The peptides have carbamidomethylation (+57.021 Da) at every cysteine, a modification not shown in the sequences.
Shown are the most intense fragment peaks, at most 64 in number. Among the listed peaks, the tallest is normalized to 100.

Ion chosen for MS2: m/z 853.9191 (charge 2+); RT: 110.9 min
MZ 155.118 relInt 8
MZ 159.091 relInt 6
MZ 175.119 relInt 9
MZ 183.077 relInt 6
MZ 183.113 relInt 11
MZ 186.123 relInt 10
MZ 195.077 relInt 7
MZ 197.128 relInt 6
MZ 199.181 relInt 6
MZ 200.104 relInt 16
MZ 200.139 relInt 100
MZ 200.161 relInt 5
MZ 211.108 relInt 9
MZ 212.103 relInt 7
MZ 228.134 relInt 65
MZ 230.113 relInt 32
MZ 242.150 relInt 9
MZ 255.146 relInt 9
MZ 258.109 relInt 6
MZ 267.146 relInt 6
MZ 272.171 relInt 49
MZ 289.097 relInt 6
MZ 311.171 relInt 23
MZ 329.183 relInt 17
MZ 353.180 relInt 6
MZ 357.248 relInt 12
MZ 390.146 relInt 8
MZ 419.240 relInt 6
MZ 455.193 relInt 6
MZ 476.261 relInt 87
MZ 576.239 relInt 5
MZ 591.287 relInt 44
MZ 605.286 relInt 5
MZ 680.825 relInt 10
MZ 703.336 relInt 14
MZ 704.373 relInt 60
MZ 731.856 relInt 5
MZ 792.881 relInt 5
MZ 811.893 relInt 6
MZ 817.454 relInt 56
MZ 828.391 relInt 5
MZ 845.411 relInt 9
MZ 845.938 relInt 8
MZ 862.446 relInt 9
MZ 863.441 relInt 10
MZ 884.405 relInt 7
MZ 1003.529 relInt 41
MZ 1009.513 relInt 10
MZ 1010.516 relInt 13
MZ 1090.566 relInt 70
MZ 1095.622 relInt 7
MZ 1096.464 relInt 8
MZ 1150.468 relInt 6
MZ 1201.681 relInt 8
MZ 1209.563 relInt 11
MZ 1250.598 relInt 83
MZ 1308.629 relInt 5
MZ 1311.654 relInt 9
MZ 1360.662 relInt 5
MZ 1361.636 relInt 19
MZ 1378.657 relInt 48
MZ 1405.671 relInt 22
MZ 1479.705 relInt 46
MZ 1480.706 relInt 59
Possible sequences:
1. NLTQCSWLLDGFPR (very strong, 99%)
Chemical formula: C76H115N21O22S
Monoisotopic mass: 1705.8246 Da
Mass error: -0.6 ppm
Explained intensity: 77%
Bonds covered: 12 of 13
Taxon: Cricetulus griseus
Order taken from the database: N1-L2
Fragment matches: 175.119 y(1), 272.171 y(2), 419.240 y(3), 476.261 y(4), 591.287 y(5), 704.373 y(6), 817.454 y(7), 1003.529 y(8), 1090.566 y(9), 1250.598 y(10), 1378.657 y(11), 1479.705 y(12), 228.134 b(2), 329.183 b(3), 255.146 y(2)-NH3, 1361.636 y(11)-NH3, 680.825 y(11)-H2O(2+), 211.108 b(2)-NH3, 311.171 b(3)-H2O, 200.139 a(2), 845.411 prec-NH3(2+), 212.103 internal TQ-H2O, 230.113 internal TQ, 289.097 internal QC, 390.146 internal TQC, 159.091 imm W, 1480.706 y(12) iso1

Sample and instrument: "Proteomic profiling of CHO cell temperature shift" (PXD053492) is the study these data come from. Sampled organism(s): Cricetulus griseus. Experimental condition: strain: CHO-K1 (monoclonal antibody producing); material: cells; medium: SFM-II; treatment: 37 °C (no shift). The proteins were cleaved with trypsin. Fragmentation: HCD; instrument: Orbitrap Eclipse.